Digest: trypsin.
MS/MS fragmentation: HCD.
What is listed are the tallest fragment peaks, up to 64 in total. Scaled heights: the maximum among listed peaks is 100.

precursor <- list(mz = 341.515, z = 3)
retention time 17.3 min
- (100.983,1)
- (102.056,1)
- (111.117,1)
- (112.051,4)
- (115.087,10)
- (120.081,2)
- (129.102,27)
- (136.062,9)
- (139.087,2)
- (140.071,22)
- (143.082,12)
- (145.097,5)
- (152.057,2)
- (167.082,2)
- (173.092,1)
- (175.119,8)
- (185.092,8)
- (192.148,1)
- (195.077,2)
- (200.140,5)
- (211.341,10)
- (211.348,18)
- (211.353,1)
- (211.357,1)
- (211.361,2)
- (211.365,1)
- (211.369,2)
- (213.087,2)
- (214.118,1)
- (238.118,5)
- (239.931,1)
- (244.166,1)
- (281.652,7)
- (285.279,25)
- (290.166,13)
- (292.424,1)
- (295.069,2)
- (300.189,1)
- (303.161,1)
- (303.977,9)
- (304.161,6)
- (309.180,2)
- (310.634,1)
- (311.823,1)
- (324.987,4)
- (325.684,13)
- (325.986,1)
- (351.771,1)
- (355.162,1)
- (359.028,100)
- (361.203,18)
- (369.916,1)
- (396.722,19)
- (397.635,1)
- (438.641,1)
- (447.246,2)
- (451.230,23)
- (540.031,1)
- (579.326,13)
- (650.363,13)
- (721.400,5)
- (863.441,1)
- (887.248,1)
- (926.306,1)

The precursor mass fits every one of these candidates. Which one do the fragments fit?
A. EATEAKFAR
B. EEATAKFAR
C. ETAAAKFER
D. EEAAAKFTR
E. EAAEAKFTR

C
Matched b and y ion counts: 4 for A, 2 for B, 11 for C, 2 for D and 2 for E.

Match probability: 99%
Ions assigned:
m/z 175.119: y1
m/z 304.161: y2
m/z 451.230: y3
m/z 579.326: y4
m/z 290.166: y4 2+
m/z 650.363: y5
m/z 325.684: y5 2+
m/z 721.400: y6
m/z 361.203: y6 2+
m/z 396.722: y7 2+
m/z 447.246: y8 2+
m/z 281.652: y4-NH3 2+
m/z 213.087: b2-H2O
m/z 355.162: b4-H2O
m/z 102.056: a1
m/z 214.118: internal AAA
m/z 120.081: imm(F)